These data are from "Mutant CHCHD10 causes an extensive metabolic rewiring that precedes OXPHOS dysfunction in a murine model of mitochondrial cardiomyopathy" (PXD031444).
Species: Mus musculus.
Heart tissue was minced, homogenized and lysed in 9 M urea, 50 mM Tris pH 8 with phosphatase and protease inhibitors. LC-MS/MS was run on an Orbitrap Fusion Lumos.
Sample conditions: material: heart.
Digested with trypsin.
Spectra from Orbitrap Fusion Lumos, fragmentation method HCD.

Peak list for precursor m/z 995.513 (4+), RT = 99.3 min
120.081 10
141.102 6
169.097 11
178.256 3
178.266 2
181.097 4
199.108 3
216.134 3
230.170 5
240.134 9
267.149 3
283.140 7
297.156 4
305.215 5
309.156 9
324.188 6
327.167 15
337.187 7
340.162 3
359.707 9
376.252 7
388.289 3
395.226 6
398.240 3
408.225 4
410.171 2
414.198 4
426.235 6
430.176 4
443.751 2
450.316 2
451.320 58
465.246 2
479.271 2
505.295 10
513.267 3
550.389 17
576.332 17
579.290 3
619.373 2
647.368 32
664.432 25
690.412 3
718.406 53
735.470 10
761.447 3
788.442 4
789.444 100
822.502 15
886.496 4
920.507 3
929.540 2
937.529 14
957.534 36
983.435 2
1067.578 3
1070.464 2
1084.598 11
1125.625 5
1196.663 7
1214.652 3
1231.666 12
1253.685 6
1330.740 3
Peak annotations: immonium F (120.081), int AP-CO (141.102), int AP (169.097), int PT-H2O (181.097), int PT (199.108), int AAP (240.134), int PAAG (297.156), intact tag (305.215), int PTQ-H2O (309.156), int PTQ (327.167), int APAP (337.187), b1 (376.252), int PAPAA (408.225), int FFD (410.171), int SPTQ (414.198), int PTQV (426.235), int P(ox)GQM (430.176), y1 (451.320), int PAPAAG (465.246), b2 (505.295), y2 (550.389), b3 (576.332), a4 (619.373), b4 (647.368), y3 (664.432), a5 (690.412), b5 (718.406), y4 (735.470), a6 (761.447), b6 (789.444), y5 (822.502), b7 (886.496), y6-NH3 (920.507), a8 (929.540), y6 (937.529), b8 (957.534), y7-NH3 (1067.578), y7 (1084.598), b10 (1125.625), b11 (1196.663), y8 (1231.666), b12 (1253.685), y9 (1330.740)
Top candidate: (tmtpro)-AEAAAAPAPAAGP(ox)GQMSFTFASPTQVFFDSANVK(tmtpro)
Match confidence: about even, 55%
Runners-up: (tmtpro)-AEAAAAPAPAAGPGQM(ox)SFTFASPTQVFFDSANVK(tmtpro) (less likely, 35%)
Protein match: ATP synthase F(1) complex subunit delta, mitochondrial (Atp5f1d, Q9D3D9) | Organism: Mus musculus